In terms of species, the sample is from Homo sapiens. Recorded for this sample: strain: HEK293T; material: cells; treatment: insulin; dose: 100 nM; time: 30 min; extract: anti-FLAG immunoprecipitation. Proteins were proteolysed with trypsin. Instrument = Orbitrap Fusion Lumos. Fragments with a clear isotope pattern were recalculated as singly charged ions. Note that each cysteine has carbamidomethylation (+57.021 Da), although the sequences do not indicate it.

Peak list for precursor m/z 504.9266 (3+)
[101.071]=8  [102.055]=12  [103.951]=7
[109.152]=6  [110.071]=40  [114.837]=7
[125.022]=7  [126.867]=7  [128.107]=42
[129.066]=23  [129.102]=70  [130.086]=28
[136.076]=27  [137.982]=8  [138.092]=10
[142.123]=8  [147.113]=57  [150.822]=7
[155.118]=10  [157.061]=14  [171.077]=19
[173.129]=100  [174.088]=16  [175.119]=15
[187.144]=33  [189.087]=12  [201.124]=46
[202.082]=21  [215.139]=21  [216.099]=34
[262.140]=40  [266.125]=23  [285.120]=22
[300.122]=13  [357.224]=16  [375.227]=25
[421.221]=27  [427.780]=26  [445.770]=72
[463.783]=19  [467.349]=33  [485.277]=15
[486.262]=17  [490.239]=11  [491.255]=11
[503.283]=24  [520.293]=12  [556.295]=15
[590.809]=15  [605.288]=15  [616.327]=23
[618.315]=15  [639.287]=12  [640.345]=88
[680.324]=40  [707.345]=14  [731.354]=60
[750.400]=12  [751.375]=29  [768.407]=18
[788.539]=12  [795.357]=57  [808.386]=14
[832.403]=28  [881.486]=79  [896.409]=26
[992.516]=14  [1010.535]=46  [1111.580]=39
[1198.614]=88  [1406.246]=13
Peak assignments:
* 101.071 = imm Q
* 102.055 = imm E
* 110.071 = imm H
* 129.102 = y1-H2O
* 130.086 = y1-NH3
* 147.113 = y1
* 171.077 = int(ST-H2O)
* 173.129 = a2
* 174.088 = int(NS-CO)
* 189.087 = int(ST)
* 201.124 = b2
* 202.082 = int(NS)
* 216.099 = int(TN)
* 262.140 = y2
* 266.125 = int(QH)
* 375.227 = y3
* 485.277 = y4-H2O
* 486.262 = y4-NH3
* 503.283 = y4
* 556.295 = y9++
* 590.809 = y10-H2O++
* 640.345 = y5
* 707.345 = y12++
* 750.400 = y6-H2O
* 751.375 = y6-NH3
* 768.407 = y6
* 881.486 = y7
* 992.516 = y8-H2O
* 1010.535 = y8
* 1111.580 = y9
* 1198.614 = y10
Candidate: VTNSTELQHQLDK 99%
Elemental formula: C63H105N19O24
Calculated mass: 1511.7580 Da
Precursor mass error: -0.0 ppm
Intensity explained: 56%
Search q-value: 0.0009
Protein match: Early endosome antigen 1 (EEA1, Q15075)
Species: Homo sapiens
Observed mass: 1511.758 Da
Stretches of unproven order: none